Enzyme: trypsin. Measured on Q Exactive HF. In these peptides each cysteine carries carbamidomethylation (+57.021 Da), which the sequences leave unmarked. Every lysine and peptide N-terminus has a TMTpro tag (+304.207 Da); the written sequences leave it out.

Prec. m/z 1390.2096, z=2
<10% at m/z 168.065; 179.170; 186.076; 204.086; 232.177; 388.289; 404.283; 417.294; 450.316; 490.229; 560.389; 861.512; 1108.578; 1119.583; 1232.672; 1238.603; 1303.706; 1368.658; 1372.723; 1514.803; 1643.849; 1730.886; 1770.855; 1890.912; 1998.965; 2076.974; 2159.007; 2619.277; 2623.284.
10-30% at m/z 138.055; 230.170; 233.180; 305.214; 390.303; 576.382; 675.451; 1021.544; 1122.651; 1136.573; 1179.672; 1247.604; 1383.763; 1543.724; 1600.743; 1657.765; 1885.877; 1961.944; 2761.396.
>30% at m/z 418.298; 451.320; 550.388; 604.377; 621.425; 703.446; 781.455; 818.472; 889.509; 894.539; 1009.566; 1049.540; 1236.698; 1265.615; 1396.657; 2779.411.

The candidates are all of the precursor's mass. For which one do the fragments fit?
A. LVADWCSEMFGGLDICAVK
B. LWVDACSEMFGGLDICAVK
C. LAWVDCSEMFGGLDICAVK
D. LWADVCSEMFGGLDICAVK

B, namely LWVDACSEMFGGLDICAVK.

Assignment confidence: almost certain, 99%
Labelled peaks: 305.214 -> cleaved tag, 390.303 -> a1, 418.298 -> b1, 451.320 -> y1, 550.388 -> y2, 576.382 -> a2, 604.377 -> b2, 621.425 -> y3, 675.451 -> a3, 703.446 -> b3, 781.455 -> y4, 818.472 -> b4, 861.512 -> a5, 889.509 -> b5, 894.539 -> y5, 1009.566 -> y6, 1021.544 -> a6, 1049.540 -> b6, 1108.578 -> a7, 1122.651 -> y7, 1136.573 -> b7, 1179.672 -> y8, 1236.698 -> y9, 1247.604 -> b8-H2O, 1265.615 -> b8, 1368.658 -> a9, 1383.763 -> y10, 1396.657 -> b9, 1514.803 -> y11, 1543.724 -> b10, 1600.743 -> b11, 1643.849 -> y12, 1657.765 -> b12, 1730.886 -> y13, 1770.855 -> b13, 1885.877 -> b14, 1890.912 -> y14, 1961.944 -> y15, 1998.965 -> b15, 2076.974 -> y16, 2159.007 -> b16, 2779.411 -> parent